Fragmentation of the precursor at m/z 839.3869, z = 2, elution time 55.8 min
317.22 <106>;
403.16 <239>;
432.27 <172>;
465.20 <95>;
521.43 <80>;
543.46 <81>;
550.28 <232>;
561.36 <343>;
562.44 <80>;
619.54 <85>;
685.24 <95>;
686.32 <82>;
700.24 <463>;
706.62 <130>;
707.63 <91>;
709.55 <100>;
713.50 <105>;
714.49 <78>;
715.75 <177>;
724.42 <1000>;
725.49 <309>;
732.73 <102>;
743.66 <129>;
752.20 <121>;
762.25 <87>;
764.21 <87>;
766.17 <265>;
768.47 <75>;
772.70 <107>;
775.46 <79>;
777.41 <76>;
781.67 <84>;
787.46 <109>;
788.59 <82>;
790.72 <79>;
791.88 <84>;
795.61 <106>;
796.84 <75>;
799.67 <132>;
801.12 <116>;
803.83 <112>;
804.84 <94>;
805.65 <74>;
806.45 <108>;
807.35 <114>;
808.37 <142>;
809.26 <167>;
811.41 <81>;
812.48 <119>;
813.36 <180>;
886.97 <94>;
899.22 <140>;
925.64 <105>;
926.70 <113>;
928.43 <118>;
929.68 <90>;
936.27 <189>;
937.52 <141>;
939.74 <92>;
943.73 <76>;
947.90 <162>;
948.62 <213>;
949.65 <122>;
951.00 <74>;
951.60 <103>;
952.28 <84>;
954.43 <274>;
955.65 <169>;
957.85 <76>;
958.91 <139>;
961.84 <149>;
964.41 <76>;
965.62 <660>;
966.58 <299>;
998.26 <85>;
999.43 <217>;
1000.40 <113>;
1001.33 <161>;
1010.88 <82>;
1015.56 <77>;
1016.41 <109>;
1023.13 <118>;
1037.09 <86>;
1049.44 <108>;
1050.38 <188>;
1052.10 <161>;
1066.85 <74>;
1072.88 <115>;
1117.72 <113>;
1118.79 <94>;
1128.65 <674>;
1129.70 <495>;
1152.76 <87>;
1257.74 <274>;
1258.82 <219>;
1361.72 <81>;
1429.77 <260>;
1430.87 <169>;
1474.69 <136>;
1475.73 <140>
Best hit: FTD(cam)EYQLYEDIGK [about even]; (cam)-FTDEYQLYEDIGK [less likely]; FTDE(cam)YQLYEDIGK [less likely]
Peak assignments under the best match: 317.22 (y3), 403.16 (b3-H2O), 432.27 (y4), 550.28 (b4), 561.36 (y5), 562.44 (y5+i), 724.42 (y6), 725.49 (y6+i), 766.17 (y12^2), 954.43 (b7), 965.62 (y8), 966.58 (y8+i), 1128.65 (y9), 1129.70 (y9+i), 1257.74 (y10), 1258.82 (y10+i), 1361.72 (b10), 1429.77 (y11), 1430.87 (y11+i), 1474.69 (b11), 1475.73 (b11+i)

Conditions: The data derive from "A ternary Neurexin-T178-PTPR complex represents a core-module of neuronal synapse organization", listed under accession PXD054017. The study's record names Mus musculus and Rattus norvegicus. Sample conditions: material: brain membrane fraction; treatment: affinity purification with anti-RTN4R; method: Orbitrap Elite, CID top10. The protease here was trypsin. Low-resolution MS/MS; allow 0.5 m/z on fragment masses.